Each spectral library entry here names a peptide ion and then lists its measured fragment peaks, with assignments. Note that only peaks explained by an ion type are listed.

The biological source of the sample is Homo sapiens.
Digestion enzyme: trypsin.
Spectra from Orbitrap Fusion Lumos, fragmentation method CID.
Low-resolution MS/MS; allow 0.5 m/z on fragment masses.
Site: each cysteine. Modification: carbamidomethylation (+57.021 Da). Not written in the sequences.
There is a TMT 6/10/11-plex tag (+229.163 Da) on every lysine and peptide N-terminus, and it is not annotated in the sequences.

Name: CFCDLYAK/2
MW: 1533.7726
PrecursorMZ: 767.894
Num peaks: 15
376.27 41 y1
390.23 28 b1
447.33 45 y2
448.34 15 y2 iso1
537.30 13 b2
610.44 43 y3
611.52 18 y3 iso1
723.54 87 y4
812.40 100 b4
838.58 13 y5
925.44 15 b5
998.54 18 y6
1088.47 19 b6
1145.73 23 y7
1159.58 14 b7
Confidence in the match: 0.99